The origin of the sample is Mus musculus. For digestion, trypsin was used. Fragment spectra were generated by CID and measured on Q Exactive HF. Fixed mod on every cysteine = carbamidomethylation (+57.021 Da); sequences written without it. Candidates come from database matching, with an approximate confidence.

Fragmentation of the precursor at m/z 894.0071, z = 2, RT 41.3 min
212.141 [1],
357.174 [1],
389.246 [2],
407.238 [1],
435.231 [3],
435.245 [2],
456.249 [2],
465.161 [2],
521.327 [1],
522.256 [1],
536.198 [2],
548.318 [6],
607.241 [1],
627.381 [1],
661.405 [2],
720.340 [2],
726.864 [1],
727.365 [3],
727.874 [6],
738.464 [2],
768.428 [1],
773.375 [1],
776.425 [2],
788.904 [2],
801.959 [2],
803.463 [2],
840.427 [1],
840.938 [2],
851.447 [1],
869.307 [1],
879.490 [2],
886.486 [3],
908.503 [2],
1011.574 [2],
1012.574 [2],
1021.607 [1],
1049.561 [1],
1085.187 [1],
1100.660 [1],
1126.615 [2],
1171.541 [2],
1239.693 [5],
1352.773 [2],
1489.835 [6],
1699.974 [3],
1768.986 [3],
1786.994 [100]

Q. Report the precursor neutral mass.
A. From (m/z − 1.00728) × 2 we get 1786.000 Da.

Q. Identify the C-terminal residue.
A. R = arginine.

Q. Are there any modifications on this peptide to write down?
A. None to report.

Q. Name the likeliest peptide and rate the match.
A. SPLHLLDCIHVLLTR
P(correct): 99%

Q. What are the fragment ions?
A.
389.246,y3
738.464,y6
1011.574,y8
1126.615,y9
1239.693,y10
1352.773,y11
1489.835,y12
801.959,y13^2
1699.974,y14
435.231,b4
548.318,b5
661.405,b6
776.425,b7
1049.561,b9
407.238,a4
1786.994,prec
1012.574,y8 iso1

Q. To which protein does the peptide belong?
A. Nuclear pore complex protein Nup155 (Nup155, Q99P88), residues 1319 to 1333.